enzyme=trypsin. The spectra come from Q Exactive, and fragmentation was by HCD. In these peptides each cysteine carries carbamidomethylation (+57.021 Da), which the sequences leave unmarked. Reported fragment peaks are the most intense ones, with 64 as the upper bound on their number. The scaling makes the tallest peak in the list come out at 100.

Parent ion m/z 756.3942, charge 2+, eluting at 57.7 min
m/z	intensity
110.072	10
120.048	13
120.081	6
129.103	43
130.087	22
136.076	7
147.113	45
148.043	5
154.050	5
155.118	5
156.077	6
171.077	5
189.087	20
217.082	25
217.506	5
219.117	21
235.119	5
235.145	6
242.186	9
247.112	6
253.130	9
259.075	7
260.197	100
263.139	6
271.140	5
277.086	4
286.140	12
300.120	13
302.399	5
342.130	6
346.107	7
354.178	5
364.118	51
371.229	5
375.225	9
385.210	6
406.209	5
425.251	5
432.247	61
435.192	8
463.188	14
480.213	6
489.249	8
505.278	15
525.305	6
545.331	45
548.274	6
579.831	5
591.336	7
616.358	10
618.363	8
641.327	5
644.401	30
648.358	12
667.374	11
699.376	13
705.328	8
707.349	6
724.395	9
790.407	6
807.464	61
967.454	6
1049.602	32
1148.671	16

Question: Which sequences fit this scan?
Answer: SEM(ox)VK(gg)YVIGDLK (high, 99%)

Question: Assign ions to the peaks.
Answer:
mz,ion
147.113,y1
260.197,y2
375.225,y3
432.247,y4
545.331,y5
644.401,y6
807.464,y7
1049.602,y8
525.305,y8++
1148.671,y9
648.358,y10++
217.082,b2
364.118,b3
463.188,b4
705.328,b5
967.454,b7
129.103,y1-H2O
130.087,y1-NH3
242.186,y2-H2O
616.358,y10-CH4SO++
300.120,b3-CH4SO
346.107,b3-H2O
641.327,b5-CH4SO
189.087,a2
435.192,a4
724.395,prec-CH4SO++
219.117,internal-M(ox)V-CO
235.145,internal-YV-CO
247.112,internal-M(ox)V
259.075,internal-EM(ox)-H2O
263.139,internal-YV
277.086,internal-EM(ox)
286.140,internal-IGD
385.210,internal-VIGD
406.209,internal-K(gg)Y
489.249,internal-M(ox)VK(gg)
505.278,internal-VK(gg)Y
618.363,internal-K(gg)YVI
136.076,Imm-Y

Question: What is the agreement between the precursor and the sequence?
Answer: The mass error is +2.5 ppm, as the calculated m/z is 756.3923.

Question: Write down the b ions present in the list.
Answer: b2, b3, b4, b5 and b7.

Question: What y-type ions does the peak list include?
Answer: y1, y2, y3, y4, y5, y6, y7, y8, y9 and y10.

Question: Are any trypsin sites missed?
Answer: No.